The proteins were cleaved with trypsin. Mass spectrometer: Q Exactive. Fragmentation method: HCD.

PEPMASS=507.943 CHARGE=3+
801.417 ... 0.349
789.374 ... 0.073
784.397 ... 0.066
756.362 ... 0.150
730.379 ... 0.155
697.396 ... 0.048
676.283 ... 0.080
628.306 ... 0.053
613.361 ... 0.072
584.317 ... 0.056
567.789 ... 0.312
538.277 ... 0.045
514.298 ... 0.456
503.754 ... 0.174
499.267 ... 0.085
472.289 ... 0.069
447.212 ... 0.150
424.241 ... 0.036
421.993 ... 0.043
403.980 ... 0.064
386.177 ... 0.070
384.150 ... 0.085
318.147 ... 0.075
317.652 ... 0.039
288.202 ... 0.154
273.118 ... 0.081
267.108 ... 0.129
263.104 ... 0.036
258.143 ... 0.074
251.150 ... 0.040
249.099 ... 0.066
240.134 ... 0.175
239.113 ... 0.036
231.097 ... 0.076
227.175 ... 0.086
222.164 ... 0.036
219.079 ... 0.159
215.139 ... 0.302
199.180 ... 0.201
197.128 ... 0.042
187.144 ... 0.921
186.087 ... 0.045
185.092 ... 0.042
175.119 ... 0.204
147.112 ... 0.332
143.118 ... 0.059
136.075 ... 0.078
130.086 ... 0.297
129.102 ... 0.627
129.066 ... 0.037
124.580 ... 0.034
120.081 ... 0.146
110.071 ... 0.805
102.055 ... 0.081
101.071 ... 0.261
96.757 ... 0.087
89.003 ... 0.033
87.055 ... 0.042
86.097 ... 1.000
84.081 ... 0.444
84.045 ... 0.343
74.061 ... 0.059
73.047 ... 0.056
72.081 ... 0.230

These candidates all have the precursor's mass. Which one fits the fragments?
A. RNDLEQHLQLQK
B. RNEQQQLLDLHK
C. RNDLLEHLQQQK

A
Matched b and y fragment ions: 9 for A, 2 for B and 4 for C.

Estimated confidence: firm
Peak identities:
74.061	y1++
84.045	immonium E-H2O
84.081	immonium K-NH3
86.097	immonium L/I
87.055	immonium N
101.071	immonium Q
102.055	immonium E
110.071	immonium H
129.102	y1-H2O
130.086	y1-NH3
147.112	y1
258.143	y2-NH3
386.177	b3
447.212	b7++
499.267	b4
503.754	b8++
567.789	b9++
628.306	b5
756.362	b6